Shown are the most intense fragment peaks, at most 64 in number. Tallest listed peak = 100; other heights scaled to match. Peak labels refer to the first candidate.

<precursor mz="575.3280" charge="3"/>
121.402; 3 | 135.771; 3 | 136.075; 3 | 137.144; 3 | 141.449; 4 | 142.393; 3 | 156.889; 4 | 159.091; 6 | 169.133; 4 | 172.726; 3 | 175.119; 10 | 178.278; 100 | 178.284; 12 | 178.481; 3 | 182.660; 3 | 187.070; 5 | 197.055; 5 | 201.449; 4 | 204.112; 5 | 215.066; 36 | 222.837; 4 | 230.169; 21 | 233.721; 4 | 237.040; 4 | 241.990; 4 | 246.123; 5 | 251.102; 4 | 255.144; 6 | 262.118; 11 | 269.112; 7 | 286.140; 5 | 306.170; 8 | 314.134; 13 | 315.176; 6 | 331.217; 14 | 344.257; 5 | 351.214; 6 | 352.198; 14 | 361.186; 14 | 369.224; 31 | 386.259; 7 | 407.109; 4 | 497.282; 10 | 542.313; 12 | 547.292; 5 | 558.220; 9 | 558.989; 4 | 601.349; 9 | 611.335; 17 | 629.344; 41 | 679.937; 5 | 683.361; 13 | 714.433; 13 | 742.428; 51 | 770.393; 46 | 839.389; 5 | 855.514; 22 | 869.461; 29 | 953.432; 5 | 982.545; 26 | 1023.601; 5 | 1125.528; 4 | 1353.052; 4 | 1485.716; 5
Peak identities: 175.119 [y1 +R], 369.224 [y3 +PP], 497.282 [y4 +Q], 683.361 [y5 +W], 770.393 [y6 +S], 869.461 [y7 +V], 982.545 [y8 +L], 331.217 [b1 +[+229.1629]-T], 542.313 [b3 +PN], 629.344 [b4 +S], 742.428 [b5 +L], 855.514 [b6 +L], 255.144 [y2-NH3], 351.214 [y3-H2O], 352.198 [y3-NH3], 611.335 [b4-H2O], 1023.601 [b8-H2O], 601.349 [a4], 714.433 [a5], 159.091 [immonium W], 230.169 [cleaved tag]
Best match: [+229.1629]-TPNSLLVSWQPPR [99%]
Elemental formula: C76[13C]4H127N20[15N]O21 | Theoretical neutral mass: 1722.9620 Da | Precursor error: +0.1 ppm | Share of listed intensity explained: 53% | Cleavages seen: 10 of 12 | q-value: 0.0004 | Precursor neutral mass: 1722.962 Da | Termini: one end was not made by the enzyme | Order not fixed by the main ion series: P2-N3

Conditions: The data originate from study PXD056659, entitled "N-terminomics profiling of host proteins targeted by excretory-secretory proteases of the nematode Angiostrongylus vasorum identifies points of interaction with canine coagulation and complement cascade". Organisms in this study: Canis lupus familiaris and Angiostrongylus vasorum. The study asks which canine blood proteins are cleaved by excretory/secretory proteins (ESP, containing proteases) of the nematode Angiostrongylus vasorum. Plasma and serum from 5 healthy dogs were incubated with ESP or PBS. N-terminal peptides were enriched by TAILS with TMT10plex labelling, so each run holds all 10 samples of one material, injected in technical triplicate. ProteoMiner enrichment, reduction/alkylation, TMT10plex N-terminal labelling, pooling, trypsin digestion, HPG-ALD polymer negative selection (TAILS), C18 cleanup; nanoLC C18 Orbitrap Fusion Lumos DDA, HCD, positive mode. Sample details: material: serum; health: healthy; tmt channels: Angiostrongylus vasorum ESP-treated and PBS control, 5 dogs each; extract: post-polymer N-terminal peptides (TAILS). The proteins were cleaved with trypsin. Recorded with HCD fragmentation (instrument: Orbitrap Fusion Lumos).